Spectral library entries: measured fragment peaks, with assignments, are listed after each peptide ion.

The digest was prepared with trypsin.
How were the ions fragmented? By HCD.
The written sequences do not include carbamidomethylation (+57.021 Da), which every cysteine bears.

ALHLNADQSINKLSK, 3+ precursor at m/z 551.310
- 156.077 | 0.127
- 157.134 | 0.289 a2
- 171.149 | 0.316
- 173.128 | 0.249
- 179.662 | 0.131
- 216.134 | 0.242 y2-H2O
- 223.155 | 0.322 int(LH-CO)
- 223.922 | 0.129
- 226.119 | 0.349
- 228.135 | 0.293 int(LN)
- 234.145 | 0.457 y2
- 243.144 | 0.331 int(NK)
- 251.150 | 0.468 int(LH)
- 276.490 | 0.124
- 295.185 | 0.146 y5^2
- 304.177 | 0.345 b3-H2O
- 322.187 | 1.000 b3
- 347.229 | 0.252 y3
- 356.229 | 0.291 int(INK)
- 443.264 | 0.146 int(SINK)
- 450.266 | 0.170 y8-H2O^2
- 450.767 | 0.229 y8-NH3^2
- 475.328 | 0.228 y4
- 484.281 | 0.212
- 489.937 | 0.207 y13^3
- 542.302 | 0.242
- 549.318 | 0.225 b5
- 584.277 | 0.141
- 589.366 | 0.460 y5
- 590.376 | 0.154
- 620.349 | 0.310 b6
- 666.383 | 0.171
- 702.451 | 0.327 y6
- 735.384 | 0.551 b7
- 789.483 | 0.533 y7
- 808.409 | 0.160
- 863.437 | 0.310 b8
- 900.519 | 0.143 y8-NH3
- 1103.603 | 0.134 y10
- 1197.118 | 0.171
- 1384.872 | 0.130
ID confidence: confident

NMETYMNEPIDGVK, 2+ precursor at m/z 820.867
- 153.066 | 0.150
- 159.076 | 0.075
- 170.092 | 0.823
- 200.139 | 0.072
- 218.095 | 0.754 a2
- 220.696 | 0.070
- 229.065 | 0.184 b2-NH3
- 244.094 | 0.088 int(NE)
- 246.090 | 0.838 b2
- 248.121 | 0.084
- 261.089 | 0.095 int(ME)
- 303.201 | 0.305 y3
- 326.170 | 0.145 int(PID)
- 328.838 | 0.072
- 340.095 | 0.082
- 358.105 | 0.097 b3-NH3
- 375.133 | 0.508 b3
- 383.192 | 0.096 int(PIDG)
- 418.229 | 0.289 y4
- 441.141 | 0.078
- 454.265 | 0.137
- 458.173 | 0.209 b4-H2O
- 476.177 | 0.136 b4
- 482.263 | 0.164 int(PIDGV)
- 538.198 | 0.116 int(YMNE)
- 560.281 | 0.091
- 621.236 | 0.095 b5-H2O
- 628.365 | 1.000 y6
- 739.403 | 0.085 y7-H2O
- 750.279 | 0.087
- 757.411 | 0.162 y7
- 803.381 | 0.085
- 861.429 | 0.150
- 871.451 | 0.365 y8
- 949.072 | 0.079
- 974.510 | 0.156
- 1002.487 | 0.546 y9
- 1007.475 | 0.148
- 1094.529 | 0.252
- 1103.557 | 0.094
- 1165.551 | 0.346 y10
- 1197.277 | 0.116
- 1266.596 | 0.419 y11
- 1280.609 | 0.167
- 1395.647 | 0.147 y12
- 1396.667 | 0.141
ID confidence: confident

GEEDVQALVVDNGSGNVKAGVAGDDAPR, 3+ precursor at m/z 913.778
- 245.078 | 0.325 int(ED)
- 255.143 | 0.215 y2-NH3
- 313.186 | 0.174 int(QAL)
- 343.208 | 0.750 y3
- 413.137 | 0.194
- 431.143 | 0.475 b4
- 458.232 | 0.327 y4
- 474.905 | 0.157
- 502.212 | 0.201 a5
- 530.210 | 0.310 b5
- 644.267 | 0.178
- 692.739 | 0.175
- 701.321 | 0.478 y7
- 792.889 | 0.596 y17^2
- 824.383 | 0.163 b8-H2O
- 842.390 | 0.307 b8
- 850.405 | 0.418 y18^2
- 850.907 | 0.476 y18^2 M+1
- 857.413 | 0.448 y9
- 885.437 | 0.223
- 899.937 | 1.000 y19^2
- 928.451 | 0.635 y10
- 949.461 | 0.837 y20^2
- 1006.014 | 0.588 y21^2
- 1041.529 | 0.689 y22^2
- 1056.550 | 0.551 y11
- 1097.046 | 0.384 y23-NH3^2
- 1105.566 | 0.303 y23^2
- 1155.587 | 0.250
- 1699.800 | 0.263 y18
- 1799.901 | 0.249
ID confidence: confident